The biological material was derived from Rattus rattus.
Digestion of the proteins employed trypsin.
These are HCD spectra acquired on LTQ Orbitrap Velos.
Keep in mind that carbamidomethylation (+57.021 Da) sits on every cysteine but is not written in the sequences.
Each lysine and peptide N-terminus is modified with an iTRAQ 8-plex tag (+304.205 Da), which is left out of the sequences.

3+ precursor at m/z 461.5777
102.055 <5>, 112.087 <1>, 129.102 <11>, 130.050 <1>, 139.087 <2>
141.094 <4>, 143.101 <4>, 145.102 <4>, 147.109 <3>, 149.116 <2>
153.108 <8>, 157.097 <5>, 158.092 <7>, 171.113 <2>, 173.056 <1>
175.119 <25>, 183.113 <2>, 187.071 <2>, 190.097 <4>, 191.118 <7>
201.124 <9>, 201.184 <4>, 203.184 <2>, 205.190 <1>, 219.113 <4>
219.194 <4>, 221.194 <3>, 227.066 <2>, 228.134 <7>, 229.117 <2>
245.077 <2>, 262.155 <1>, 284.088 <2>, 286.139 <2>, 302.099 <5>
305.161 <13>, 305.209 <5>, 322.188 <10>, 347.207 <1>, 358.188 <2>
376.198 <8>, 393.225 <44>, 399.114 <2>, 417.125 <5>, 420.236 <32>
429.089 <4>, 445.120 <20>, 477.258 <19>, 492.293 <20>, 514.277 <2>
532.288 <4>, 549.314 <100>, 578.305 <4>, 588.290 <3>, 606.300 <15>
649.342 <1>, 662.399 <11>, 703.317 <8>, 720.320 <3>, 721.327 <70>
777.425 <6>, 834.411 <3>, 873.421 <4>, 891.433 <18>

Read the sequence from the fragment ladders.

The precursor ion (m/z 461.5777, charge 3+) has a neutral mass of 1381.711 Da.

The y-ion series, read from the C-terminus, with a start of 19.018 (water plus a proton):
y1 175.119: +156.101 = R
y2 322.188: +147.069 = F
y3 393.225: +71.037 = A
y4 492.293: +99.068 = V
y5 549.314: +57.021 = G
y6 662.399: +113.085 = L/I
y7 777.425: +115.026 = D
Subtracting the last y ion from MH+: 605.29 = a gap consistent with D + W, after taking off the terminal +304.21

The b series goes from the N-terminus, and its starting value is a proton (1.007):
b1 420.236: +419.229 = a gap consistent with D, after taking off the terminal +304.21
b2 477.258: +57.022 = G
b3 606.300: +129.042 = E
b4 721.327: +115.027 = D
b5 834.411: +113.084 = L/I
b6 891.433: +57.022 = G

Result: {419.229}GEDLGVAFR, incomplete where a mass is shown. I and L are not distinguished.

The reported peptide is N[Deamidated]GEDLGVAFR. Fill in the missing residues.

419.229: [iTRAQ8plex]-N[Deamidated], 419.232 by calculation
Peptide mass: 1381.714 Da (calculated).

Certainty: high, 99%
What each peak is:
m/z 102.06: immonium E
m/z 112.09: immonium R-NH3
m/z 129.10: int(GV-CO)
m/z 157.10: int(GV)
m/z 158.09: y1-NH3
m/z 171.11: int(LG)
m/z 175.12: y1
m/z 187.07: int(GE)
m/z 191.12: int(AF-CO)
m/z 201.12: int(DL-CO)
m/z 219.11: int(AF)
m/z 227.07: int(ED-H2O)
m/z 228.13: int(GVA)
m/z 229.12: int(DL)
m/z 245.08: int(ED)
m/z 284.09: int(GED-H2O)
m/z 286.14: int(DLG)
m/z 302.10: int(GED)
m/z 305.16: y2-NH3
m/z 305.21: intact tag
m/z 322.19: y2
m/z 376.20: y3-NH3
m/z 393.23: y3
m/z 420.24: b1
m/z 477.26: b2
m/z 492.29: y4
m/z 532.29: y5-NH3
m/z 549.31: y5
m/z 578.31: a3
m/z 588.29: b3-H2O
m/z 606.30: b3
m/z 662.40: y6
m/z 703.32: b4-H2O
m/z 721.33: b4
m/z 777.43: y7
m/z 834.41: b5
m/z 873.42: b6-H2O
m/z 891.43: b6